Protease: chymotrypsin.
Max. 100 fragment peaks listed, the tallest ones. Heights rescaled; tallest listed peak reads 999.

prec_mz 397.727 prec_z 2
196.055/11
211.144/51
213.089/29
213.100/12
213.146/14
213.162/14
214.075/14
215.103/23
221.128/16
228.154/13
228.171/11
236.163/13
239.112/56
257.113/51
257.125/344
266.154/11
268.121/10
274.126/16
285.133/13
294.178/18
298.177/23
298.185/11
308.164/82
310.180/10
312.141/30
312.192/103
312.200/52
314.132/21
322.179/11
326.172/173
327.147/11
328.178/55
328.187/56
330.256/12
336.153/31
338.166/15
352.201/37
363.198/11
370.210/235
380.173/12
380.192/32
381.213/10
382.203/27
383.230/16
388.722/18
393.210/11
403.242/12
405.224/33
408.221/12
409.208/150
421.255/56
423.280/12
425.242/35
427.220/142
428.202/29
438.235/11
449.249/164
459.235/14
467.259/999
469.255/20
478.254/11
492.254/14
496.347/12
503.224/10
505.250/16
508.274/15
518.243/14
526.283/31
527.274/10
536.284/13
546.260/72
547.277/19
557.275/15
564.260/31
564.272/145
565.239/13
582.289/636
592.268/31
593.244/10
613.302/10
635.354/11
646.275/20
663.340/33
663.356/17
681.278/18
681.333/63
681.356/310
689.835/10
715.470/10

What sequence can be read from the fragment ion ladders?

The neutral mass is 793.439 Da for the 2+ precursor at m/z 397.727.

y-ion ladder, read starting at the C-terminus, from H2O plus a proton (19.018):
y2 257.125: +238.107 = a gap that may be H + T (this step gives no order)
y3 370.210: +113.085 = L/I
y4 467.259: +97.049 = P
y5 582.289: +115.030 = D
y6 681.356: +99.067 = V
Difference between MH+ and the last y ion: 113.09 = L/I

b series, N-terminal residue first, counted from a proton (1.007):
b2 213.162: +212.155 = a gap that may be L/I + V (this step gives no order)
b3 328.187: +115.025 = D
b4 425.242: +97.055 = P
Last b ion to whole peptide (MH+, less water): 351.19 = an unassigned stretch

What the steps support is LVDPL[238.107 Da]; they leave the rest open. Leu and Ile weigh the same, so both are written L.

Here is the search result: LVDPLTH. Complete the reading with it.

- TH: calculated 238.107, observed 238.107
The whole peptide comes to 793.433 Da, against 793.439 measured.

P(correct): 99%
Annotation: 257.125 (y2) | 370.210 (y3) | 467.259 (y4) | 582.289 (y5) | 681.356 (y6) | 213.162 (b2) | 328.187 (b3) | 425.242 (b4) | 239.112 (y2-H2O) | 352.201 (y3-H2O) | 449.249 (y4-H2O) | 564.272 (y5-H2O) | 663.340 (y6-H2O) | 310.180 (b3-H2O) | 388.722 (parent-H2O^2) | 211.144 (internal PL) | 213.089 (internal DP) | 215.103 (internal VD) | 312.192 (internal PLT) | 326.172 (internal DPL) | 427.220 (internal DPLT)